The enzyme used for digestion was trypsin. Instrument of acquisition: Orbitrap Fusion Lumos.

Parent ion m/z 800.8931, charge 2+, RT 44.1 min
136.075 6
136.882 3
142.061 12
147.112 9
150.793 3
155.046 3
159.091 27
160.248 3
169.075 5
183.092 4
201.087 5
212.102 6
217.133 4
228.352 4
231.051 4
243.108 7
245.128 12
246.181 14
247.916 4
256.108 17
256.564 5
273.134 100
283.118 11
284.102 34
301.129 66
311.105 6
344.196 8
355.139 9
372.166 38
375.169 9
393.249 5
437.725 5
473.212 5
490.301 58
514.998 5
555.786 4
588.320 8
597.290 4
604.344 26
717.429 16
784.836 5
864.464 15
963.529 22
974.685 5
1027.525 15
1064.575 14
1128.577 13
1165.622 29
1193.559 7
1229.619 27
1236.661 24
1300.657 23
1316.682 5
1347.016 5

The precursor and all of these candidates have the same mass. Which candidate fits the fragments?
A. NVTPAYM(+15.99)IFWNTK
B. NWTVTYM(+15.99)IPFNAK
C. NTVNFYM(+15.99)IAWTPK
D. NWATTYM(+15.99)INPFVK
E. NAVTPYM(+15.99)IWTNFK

The answer is D. The b and y ions that match come to 1 for A, 3 for B, 1 for C, 14 for D and 2 for E.

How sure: 99%
Fragment matches: 147.11 (y(1)), 246.18 (y(2)), 393.25 (y(3)), 490.30 (y(4)), 604.34 (y(5)), 717.43 (y(6)), 864.46 (y(7)), 1027.53 (y(8)), 1128.58 (y(9)), 1229.62 (y(10)), 1300.66 (y(11)), 301.13 (b(2)), 372.17 (b(3)), 473.21 (b(4)), 963.53 (y(8)-CH4SO), 1064.58 (y(9)-CH4SO), 555.79 (y(9)-H2O²⁺), 1165.62 (y(10)-CH4SO), 1236.66 (y(11)-CH4SO), 283.12 (b(2)-H2O), 284.10 (b(2)-NH3), 355.14 (b(3)-NH3), 273.13 (a(2)), 212.10 (int(NP)), 217.13 (int(PF-CO)), 245.13 (int(PF)), 311.11 (int(YM(+15.99))), 344.20 (int(PFV)), 375.17 (int(M(+15.99)IN)), 136.08 (immonium Y), 159.09 (immonium W)